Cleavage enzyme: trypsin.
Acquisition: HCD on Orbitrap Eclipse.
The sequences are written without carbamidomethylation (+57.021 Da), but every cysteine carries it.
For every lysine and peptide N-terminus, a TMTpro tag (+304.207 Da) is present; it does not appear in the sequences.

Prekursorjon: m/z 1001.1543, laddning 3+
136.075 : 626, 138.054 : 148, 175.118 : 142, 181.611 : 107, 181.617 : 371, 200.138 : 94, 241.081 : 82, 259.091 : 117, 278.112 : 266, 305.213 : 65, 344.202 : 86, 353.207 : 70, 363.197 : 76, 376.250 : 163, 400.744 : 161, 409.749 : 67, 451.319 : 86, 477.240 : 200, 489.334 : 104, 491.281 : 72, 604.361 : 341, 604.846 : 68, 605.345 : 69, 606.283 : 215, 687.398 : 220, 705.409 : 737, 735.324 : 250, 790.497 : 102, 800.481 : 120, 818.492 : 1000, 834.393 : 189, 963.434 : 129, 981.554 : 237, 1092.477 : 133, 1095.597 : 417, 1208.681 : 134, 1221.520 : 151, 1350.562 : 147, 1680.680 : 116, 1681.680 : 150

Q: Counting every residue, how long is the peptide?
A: It has 23 residues.

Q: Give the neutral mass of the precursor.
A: 3000.441 Da = 3 × (m/z − 1.00728).

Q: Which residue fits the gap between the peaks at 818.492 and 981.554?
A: The gap comes to 163.062. The residue that fits is tyrosine (Y), residue mass 163.063.

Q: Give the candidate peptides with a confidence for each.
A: ALDTLYNIISNEEEEEVEENSTR
How sure: very high

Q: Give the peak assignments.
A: y1 175.118; y3 363.197; y4 477.240; y5 606.283; y6 735.324; y7 834.393; y8 963.434; y9 1092.477; y10 1221.520; y11 1350.562; y14 1680.680; b1 376.250; b2 489.334; b3 604.361; b4 705.409; b5 818.492; b6 981.554; b7 1095.597; b8 1208.681; b4-H2O 687.398; b5-H2O 800.481; a5 790.497; EE-H2O internal 241.081; EE internal 259.091; YN internal 278.112; Imm-Y 136.075; intact tag 305.213; y14 isotope 1681.680

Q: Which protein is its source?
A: General vesicular transport factor p115 (USO1, O60763), residues 82 to 104.

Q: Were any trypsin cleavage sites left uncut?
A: None present.